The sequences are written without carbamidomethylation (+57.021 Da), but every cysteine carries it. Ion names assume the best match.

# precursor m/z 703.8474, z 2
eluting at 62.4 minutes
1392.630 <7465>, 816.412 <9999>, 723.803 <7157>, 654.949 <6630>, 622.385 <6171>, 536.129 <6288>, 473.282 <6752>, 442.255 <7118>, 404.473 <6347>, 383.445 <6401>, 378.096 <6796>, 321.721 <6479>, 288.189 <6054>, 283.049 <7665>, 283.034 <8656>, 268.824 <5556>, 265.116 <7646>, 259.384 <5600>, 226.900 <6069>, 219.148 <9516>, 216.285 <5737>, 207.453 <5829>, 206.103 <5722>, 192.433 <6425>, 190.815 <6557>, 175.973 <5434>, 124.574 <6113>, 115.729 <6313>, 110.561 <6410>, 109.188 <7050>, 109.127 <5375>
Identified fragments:
m/z 473.282: y4
m/z 816.412: y7 +DID
m/z 265.116: b2 +TY
Match: TYTPQDIDGQLR
How sure: 0.90
Close rivals: -
Chemical formula: C60H95N17O22 | Mass error: -2.5 ppm | Bond coverage: 3 of 11 | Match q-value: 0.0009 | Protein's organism: Sparus aurata | Residues whose order the peaks leave open: T1-Y2, T3-Q5, D6-D8, G9-R12

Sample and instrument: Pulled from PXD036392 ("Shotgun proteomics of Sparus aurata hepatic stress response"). Species: Sparus aurata. Sample conditions: material: liver; trial: net handling; time: 45 days. The digest was prepared with trypsin. Mass spectrometer: Q Exactive.